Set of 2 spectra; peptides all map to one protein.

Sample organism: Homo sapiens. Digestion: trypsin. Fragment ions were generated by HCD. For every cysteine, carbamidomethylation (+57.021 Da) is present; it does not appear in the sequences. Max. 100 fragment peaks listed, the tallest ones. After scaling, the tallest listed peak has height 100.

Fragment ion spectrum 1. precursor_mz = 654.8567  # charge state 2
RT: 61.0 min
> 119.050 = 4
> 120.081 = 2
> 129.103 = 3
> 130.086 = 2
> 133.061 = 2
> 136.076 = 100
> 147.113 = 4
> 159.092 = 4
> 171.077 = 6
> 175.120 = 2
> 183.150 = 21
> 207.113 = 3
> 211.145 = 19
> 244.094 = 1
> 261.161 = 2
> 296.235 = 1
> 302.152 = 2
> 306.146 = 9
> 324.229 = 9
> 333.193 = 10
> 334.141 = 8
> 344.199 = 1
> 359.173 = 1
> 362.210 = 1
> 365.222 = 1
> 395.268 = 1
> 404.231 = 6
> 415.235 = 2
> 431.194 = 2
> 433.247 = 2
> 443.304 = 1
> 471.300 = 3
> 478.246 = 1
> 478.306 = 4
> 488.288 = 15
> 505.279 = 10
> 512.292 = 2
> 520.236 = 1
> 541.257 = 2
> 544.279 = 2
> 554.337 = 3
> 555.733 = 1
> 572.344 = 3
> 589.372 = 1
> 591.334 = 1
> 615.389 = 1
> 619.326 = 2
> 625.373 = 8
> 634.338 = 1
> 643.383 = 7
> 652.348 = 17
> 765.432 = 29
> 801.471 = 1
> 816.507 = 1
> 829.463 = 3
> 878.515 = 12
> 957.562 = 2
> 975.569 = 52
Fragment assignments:
147.113,y1 +K
333.193,y2 +W
404.231,y3 +A
505.279,y4 +T
652.348,y5 +F
765.432,y6 +I
878.515,y7 +I
975.569,y8 +P
488.288,y8^2
171.077,b2 +(+42.01)-GA
334.141,b3 +Y
431.194,b4 +P
544.279,b5 +I
129.103,y1-18
130.086,y1-17
634.338,y5-18
957.562,y8-18
306.146,a3
183.150,internal PI-28
211.145,internal PI
261.161,internal IF
324.229,internal PII
344.199,internal IFT-18
359.173,internal TAW
362.210,internal IFT
433.247,internal IFTA
471.300,internal PIIF
572.344,internal PIIFT
643.383,internal PIIFTA
120.081,immonium F
136.076,immonium Y
159.092,immonium W
ID: (+42.01)-GAYPIIFTAWK
Confidence in the match: 0.99

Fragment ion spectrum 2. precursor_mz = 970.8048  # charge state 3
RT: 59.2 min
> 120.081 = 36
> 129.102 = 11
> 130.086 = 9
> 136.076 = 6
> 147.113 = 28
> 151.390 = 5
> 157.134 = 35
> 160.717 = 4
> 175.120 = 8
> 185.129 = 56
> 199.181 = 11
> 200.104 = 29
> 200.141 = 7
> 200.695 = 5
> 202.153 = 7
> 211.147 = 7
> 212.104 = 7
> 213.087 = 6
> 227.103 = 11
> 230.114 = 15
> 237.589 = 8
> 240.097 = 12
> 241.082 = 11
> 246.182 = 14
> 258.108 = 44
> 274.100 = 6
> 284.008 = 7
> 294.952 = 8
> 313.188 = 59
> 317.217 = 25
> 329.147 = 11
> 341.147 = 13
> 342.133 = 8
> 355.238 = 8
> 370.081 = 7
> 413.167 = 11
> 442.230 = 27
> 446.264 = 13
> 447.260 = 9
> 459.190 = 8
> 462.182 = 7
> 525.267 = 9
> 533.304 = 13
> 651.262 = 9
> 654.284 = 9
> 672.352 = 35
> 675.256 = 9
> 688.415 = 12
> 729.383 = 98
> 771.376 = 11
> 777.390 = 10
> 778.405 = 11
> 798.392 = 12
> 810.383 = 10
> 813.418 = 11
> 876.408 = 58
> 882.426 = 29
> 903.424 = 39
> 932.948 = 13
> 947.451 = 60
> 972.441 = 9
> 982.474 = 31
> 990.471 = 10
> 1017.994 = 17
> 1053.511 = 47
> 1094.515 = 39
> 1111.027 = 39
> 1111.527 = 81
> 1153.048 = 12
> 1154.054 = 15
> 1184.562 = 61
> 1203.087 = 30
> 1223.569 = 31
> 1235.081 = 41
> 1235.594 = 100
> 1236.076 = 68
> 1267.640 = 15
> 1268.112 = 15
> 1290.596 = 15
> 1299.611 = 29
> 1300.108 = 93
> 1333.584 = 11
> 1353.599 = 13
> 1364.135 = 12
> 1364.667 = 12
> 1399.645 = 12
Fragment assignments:
147.113,y1 +K
246.182,y2 +V
317.217,y3 +A
446.264,y4 +E
672.352,y6 +PE
729.383,y7 +G
1094.515,y10 +FAM(+15.99)
1223.569,y11 +E
932.948,y16^2
1053.511,y19^2 +AAV
1111.027,y20^2 +D
1184.562,y21^2 +F
1235.081,y22^2 +T
1299.611,y23^2 +E
185.129,b2 +IA
313.188,b3 +Q
442.230,b4 +E
876.408,b8
947.451,b9 +A
982.474,b17^2
1017.994,b18^2 +A
129.102,y1-18
130.086,y1-17
1203.087,y22-64^2
1290.596,y23-18^2
525.267,b5-18
771.376,b14-17^2
1111.527,b20-17^2
157.134,a2
200.104,internal AQ
227.103,internal PE
230.114,internal QE-28
240.097,internal QE-18
258.108,internal QE
329.147,internal AQE
413.167,internal GPEE
120.081,immonium F
ID: IAQETFDAAVRENIEEFAM(+15.99)GPEEAVK
Confidence in the match: 0.99

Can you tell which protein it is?
Armadillo repeat-containing protein 6 (ARMC6, Q6NXE6).

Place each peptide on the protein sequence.
IAQETFDAAVRENIEEFAMGPEEAVK (31-56), GAYPIIFTAWK (135-145).

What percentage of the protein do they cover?
A total of 37 of 501 residues (7%).